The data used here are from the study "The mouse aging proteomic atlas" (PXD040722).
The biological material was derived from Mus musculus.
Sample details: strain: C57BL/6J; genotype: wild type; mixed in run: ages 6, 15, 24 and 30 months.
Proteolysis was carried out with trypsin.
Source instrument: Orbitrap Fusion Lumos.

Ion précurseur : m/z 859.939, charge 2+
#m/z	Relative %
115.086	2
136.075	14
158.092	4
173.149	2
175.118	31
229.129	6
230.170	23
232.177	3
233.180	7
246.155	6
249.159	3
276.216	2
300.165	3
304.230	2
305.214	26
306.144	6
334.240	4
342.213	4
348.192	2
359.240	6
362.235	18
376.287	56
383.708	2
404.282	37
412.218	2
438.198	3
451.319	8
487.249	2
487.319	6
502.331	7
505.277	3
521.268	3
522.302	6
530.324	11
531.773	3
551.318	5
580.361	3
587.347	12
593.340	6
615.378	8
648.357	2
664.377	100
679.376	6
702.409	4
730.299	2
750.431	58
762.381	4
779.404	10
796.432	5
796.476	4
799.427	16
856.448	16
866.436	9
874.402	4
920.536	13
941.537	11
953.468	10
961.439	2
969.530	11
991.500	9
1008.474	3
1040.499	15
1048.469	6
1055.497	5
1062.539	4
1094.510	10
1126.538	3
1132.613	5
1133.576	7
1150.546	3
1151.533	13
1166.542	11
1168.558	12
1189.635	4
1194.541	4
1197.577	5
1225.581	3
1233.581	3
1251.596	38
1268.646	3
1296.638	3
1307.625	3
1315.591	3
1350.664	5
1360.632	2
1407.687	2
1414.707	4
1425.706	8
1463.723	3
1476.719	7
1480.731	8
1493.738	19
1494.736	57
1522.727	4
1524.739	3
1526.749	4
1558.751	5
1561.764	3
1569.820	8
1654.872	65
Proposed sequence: (tmtpro)-VM(ox)QSSSDAAYLAR
Confidence: confident, 99%
Formula: C66[13C]7H120N18[15N]2O25S
Monoisotopic mass: 1717.8630 Da
Matched intensity: 49%
Fragment assignments: imm. Y 136.075, y1-NH3 158.092, y1 175.118, y2-NH3 229.129, y2 246.155, whole tag 305.214, internal AAY 306.144, y3-NH3 342.213, internal AYL 348.192, y3 359.240, a1 376.287, b1 404.282, b2-CH4SO 487.319, y4-NH3 505.277, y4 522.302, b2 551.318, y5 593.340, b3-CH4SO 615.378, y6 664.377, b3 679.376, b4-CH4SO 702.409, y7-NH3 762.381, y7 779.404, y8 866.436, y9 953.468, b7-CH4SO 991.500, y10 1040.499, b7 1055.497, b8-CH4SO 1062.539, b8 1126.538, b9-CH4SO 1133.576, y11-H2O 1150.546, y11-NH3 1151.533, y11 1168.558, b9 1197.577, y12-CH4SO 1251.596, b10-CH4SO 1296.638, y12 1315.591, b10 1360.632, b12-H2O 1526.749